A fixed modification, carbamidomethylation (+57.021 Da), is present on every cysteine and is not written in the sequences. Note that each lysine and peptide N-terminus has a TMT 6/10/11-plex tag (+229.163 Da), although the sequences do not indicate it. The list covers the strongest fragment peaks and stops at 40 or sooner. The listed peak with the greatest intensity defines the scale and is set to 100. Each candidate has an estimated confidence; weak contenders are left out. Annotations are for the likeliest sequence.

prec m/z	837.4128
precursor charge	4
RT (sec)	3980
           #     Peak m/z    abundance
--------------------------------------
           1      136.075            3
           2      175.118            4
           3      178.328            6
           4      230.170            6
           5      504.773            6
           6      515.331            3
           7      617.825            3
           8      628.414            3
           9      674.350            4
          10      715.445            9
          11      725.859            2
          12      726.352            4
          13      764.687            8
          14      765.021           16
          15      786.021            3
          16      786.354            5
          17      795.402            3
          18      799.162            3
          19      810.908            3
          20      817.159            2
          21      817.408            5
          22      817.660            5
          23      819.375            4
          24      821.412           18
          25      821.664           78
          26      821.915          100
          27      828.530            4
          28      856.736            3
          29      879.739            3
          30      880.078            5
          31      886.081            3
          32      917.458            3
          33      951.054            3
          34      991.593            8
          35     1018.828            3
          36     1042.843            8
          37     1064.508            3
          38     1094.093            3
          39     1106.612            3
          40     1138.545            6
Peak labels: 175.118 -> y1 +R, 515.331 -> y4 +ILN, 628.414 -> y5 +L, 715.445 -> y6 +S, 828.530 -> y7 +L, 991.593 -> y8 +Y, 1106.612 -> y9 +D, 504.773 -> b4++, 617.825 -> b6++ +PE, 725.859 -> b8++ +SE, 786.021 -> b15+++, 795.402 -> b9-NH3++, 821.412 -> precursor-CH4SO++++, 136.075 -> imm Y, 230.170 -> whole tag, 786.354 -> b15+++ isotope
Best match: CCTKPESERM[+15.9949]PCTEDYLSLILNR
Confidence in the match: 90%
Molecular formula: C134[13C]8H234N36[15N]2O46S4; Mass error: -0.3 ppm; Explained intensity: 23%; Protein match: Albumin (ALB, P02769); Species: Bos taurus; Residues whose order the peaks leave open: C1-K4, P5-E6, S7-E8, R9-E14, I20-N22

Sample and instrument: Sample species: Homo sapiens. The sample: material: cultured cells. The proteins were cleaved with trypsin. Measured on Orbitrap Fusion Lumos (HCD).